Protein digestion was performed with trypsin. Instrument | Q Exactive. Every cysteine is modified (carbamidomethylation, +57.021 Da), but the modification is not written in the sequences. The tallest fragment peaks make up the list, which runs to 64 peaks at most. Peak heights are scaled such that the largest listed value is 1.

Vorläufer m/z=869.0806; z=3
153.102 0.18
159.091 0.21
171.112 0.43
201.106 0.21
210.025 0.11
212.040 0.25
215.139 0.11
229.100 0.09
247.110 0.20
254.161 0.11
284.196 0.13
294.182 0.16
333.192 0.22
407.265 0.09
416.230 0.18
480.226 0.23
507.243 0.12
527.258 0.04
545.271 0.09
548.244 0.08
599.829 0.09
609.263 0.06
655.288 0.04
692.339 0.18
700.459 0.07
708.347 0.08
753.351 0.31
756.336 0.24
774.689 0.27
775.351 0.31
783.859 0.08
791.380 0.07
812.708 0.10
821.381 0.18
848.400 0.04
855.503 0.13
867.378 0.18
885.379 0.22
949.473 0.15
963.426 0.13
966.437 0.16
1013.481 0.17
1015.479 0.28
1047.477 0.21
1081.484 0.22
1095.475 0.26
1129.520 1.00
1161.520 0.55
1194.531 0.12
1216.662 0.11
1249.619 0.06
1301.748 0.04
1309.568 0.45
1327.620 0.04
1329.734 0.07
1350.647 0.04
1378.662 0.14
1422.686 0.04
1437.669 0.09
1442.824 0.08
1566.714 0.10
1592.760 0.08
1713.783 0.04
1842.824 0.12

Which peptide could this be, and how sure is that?
GLLPMPRPEEEEVDKEFEM[Oxidation]WK (99%)

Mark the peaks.
* 153.102 = b2-H2O
* 159.091 = imm. W
* 171.112 = b2
* 284.196 = b3
* 333.192 = y2
* 416.230 = y3-CH4SO
* 480.226 = y3
* 507.243 = y7(2+)
* 545.271 = y4-CH4SO
* 609.263 = y4
* 692.339 = y5-CH4SO
* 708.347 = PMPRPE internal
* 756.336 = y5
* 774.689 = y18(3+)
* 821.381 = y6-CH4SO
* 885.379 = y6
* 949.473 = y7-CH4SO
* 1013.481 = y7
* 1015.479 = y16-CH4SO(2+)
* 1047.477 = y16(2+)
* 1129.520 = y18-CH4SO(2+)
* 1161.520 = y18(2+)
* 1249.619 = b11
* 1378.662 = b12
* 1592.760 = b14
Likely also present: RGIQIVTSPYTILFK, 2+, precursor 868.51. Ions: y2 294.182, y3 407.265, b8 855.503, b11 1216.662, b13 1442.824